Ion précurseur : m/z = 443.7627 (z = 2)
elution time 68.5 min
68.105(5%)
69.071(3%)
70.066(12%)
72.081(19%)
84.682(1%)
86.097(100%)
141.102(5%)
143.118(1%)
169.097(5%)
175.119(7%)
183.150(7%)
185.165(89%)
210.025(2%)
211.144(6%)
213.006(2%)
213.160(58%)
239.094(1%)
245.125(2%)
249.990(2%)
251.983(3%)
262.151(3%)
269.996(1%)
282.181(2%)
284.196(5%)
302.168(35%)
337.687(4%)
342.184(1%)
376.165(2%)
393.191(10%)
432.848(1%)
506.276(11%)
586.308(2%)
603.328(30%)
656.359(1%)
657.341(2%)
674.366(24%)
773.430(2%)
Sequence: IVAPLMSR
Estimated confidence: 0.99
PTMs: none
Chemical formula: C39H71N11O10S
Theoretical neutral mass: 885.5106 Da
Precursor error: +0.3 ppm
Intensity explained: 95%
Backbone bonds with an ion: 7 of 7
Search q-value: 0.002
Neutral mass: 885.511 Da
Residues whose order the peaks leave open: none
Labelled peaks: 175.119 (y1), 262.151 (y2), 393.191 (y3), 506.276 (y4), 603.328 (y5), 302.168 (y5^2), 674.366 (y6), 337.687 (y6^2), 773.430 (y7), 213.160 (b2), 284.196 (b3), 245.125 (y2-NH3), 376.165 (y3-NH3), 656.359 (y6-H2O), 657.341 (y6-NH3), 185.165 (a2), 141.102 (int. AP-CO), 169.097 (int. AP), 183.150 (int. PL-CO), 211.144 (int. PL), 282.181 (int. APL), 342.184 (int. PLM), 70.066 (imm. P), 72.081 (imm. V), 86.097 (imm. L/I)

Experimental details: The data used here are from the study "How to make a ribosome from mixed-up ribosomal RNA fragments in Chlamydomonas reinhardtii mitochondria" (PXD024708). Biological source: Chlamydomonas reinhardtii. Methanol/ammonium acetate precipitation, DTT reduction, iodoacetamide alkylation, trypsin digestion; nanoLC (C18, 160 min gradient) on Q Exactive Plus, positive mode DDA, HCD top10. Proteolytic enzyme: trypsin.